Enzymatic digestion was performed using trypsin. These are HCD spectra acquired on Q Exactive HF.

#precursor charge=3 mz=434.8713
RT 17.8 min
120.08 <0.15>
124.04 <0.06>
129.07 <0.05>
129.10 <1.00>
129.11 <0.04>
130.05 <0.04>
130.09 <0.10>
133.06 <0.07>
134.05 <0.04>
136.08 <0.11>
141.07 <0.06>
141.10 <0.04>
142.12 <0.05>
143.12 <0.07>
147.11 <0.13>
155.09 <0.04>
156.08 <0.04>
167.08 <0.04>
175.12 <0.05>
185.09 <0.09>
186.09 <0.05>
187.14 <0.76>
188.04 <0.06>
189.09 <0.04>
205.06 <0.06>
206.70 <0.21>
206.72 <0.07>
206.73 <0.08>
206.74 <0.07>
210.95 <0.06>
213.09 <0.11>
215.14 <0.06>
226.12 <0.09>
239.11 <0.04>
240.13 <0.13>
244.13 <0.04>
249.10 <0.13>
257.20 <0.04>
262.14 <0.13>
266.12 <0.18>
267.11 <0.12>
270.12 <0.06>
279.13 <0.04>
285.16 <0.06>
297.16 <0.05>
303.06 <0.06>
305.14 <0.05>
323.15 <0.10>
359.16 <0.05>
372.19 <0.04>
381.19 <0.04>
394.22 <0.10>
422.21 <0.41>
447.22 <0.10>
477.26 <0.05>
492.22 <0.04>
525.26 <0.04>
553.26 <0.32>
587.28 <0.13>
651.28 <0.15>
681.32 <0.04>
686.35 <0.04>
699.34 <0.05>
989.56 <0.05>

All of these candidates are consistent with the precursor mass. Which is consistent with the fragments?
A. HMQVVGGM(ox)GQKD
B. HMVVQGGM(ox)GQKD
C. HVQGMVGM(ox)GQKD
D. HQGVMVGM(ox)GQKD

Best fit: D
Count of matched b and y ions: 4 for A, 4 for B, 6 for C and 8 for D.

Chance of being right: 99%
Fragment annotation: y1 at 134.05, y2-H2O at 244.13, b2-NH3 at 249.10, y2 at 262.14, b2 at 266.12, int(QGV) at 285.16, b3-H2O at 305.14, b3 at 323.15, y3-H2O at 372.19, a4 at 394.22, b4 at 422.21, y4 at 447.22, a5 at 525.26, b5 at 553.26, y6-CH4SO at 587.28, y6 at 651.28, y7-CH4SO at 686.35